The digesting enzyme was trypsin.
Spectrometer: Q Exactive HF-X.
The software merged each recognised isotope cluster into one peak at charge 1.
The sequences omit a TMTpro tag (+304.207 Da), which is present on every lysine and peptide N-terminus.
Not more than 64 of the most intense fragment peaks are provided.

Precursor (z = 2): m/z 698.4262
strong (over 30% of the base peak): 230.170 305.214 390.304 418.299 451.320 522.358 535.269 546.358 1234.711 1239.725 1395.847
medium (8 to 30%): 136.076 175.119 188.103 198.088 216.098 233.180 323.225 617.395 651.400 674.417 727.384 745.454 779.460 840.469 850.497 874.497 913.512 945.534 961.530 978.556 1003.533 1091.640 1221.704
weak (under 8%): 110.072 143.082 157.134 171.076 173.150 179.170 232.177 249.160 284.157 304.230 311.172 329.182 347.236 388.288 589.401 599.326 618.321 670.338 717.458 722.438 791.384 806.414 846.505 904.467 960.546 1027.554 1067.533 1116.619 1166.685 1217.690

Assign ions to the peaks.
{"451.32": "y1", "522.36": "y2", "651.40": "y3", "722.44": "y4", "779.46": "y5", "850.50": "y6", "978.56": "y7", "418.30": "b1", "546.36": "b2", "617.40": "b3", "674.42": "b4", "745.45": "b5", "874.50": "b6", "945.53": "b7", "960.55": "y7-H2O", "961.53": "y7-NH3", "390.30": "a1", "589.40": "a3", "717.46": "a5", "846.51": "a6", "1395.85": "prec", "305.21": "intact tag"}

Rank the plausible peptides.
IQAGAEAK
Confidence: 99%

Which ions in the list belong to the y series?
y1, y2, y3, y4, y5, y6 and y7.